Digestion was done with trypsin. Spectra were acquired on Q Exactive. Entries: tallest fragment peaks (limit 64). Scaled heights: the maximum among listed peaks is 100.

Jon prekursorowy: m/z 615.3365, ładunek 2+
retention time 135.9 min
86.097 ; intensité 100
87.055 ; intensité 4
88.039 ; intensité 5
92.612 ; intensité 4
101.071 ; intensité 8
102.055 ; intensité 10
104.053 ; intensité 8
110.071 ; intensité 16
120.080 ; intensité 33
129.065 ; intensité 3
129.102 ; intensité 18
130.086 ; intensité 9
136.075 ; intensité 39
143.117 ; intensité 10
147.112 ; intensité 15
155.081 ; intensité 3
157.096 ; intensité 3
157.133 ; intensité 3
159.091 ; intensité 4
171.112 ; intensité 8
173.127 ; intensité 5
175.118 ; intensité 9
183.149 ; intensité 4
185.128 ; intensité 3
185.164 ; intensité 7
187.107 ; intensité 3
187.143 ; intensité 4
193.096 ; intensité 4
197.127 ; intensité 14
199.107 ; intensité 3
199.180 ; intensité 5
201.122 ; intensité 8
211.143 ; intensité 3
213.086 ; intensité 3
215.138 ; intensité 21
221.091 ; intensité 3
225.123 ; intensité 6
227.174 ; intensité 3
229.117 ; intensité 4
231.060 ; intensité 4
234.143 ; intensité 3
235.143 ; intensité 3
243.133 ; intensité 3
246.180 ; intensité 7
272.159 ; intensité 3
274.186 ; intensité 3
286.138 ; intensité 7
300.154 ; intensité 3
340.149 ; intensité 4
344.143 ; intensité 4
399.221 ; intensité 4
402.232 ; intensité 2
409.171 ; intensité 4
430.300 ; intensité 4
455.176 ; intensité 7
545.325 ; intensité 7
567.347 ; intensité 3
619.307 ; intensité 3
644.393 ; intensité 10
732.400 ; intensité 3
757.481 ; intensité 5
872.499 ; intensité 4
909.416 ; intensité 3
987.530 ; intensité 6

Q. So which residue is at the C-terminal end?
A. It is lysine (K).

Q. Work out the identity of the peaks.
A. 86.097 (immonium L/I) | 88.039 (immonium D) | 102.055 (a1) | 129.102 (y1-H2O) | 130.086 (y1-NH3) | 147.112 (y1) | 157.133 (int. AI-CO) | 185.128 (int. AI) | 201.122 (int. LD-CO) | 215.138 (a2) | 225.123 (b2-H2O) | 229.117 (int. LD) | 231.060 (int. DD) | 243.133 (b2) | 246.180 (y2) | 286.138 (int. VDA) | 300.154 (int. DAI) | 340.149 (b3-H2O) | 344.143 (int. LDD) | 399.221 (int. LVDA) | 430.300 (y4) | 455.176 (b4-H2O) | 545.325 (y5) | 644.393 (y6) | 757.481 (y7) | 872.499 (y8) | 987.530 (y9)

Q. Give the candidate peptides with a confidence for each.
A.
1. ELDDLVDAIVK | 0.99

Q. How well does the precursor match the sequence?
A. theoretical_mz=615.3348; error=+2.7 ppm.

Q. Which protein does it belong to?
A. Phosphoglucomutase 2 (PGM2, A0A671TY70), residues 603 to 613.

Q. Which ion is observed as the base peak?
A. The peak at m/z 86.097 is assigned to immonium L/I, which represents the immonium ion of leucine or isoleucine.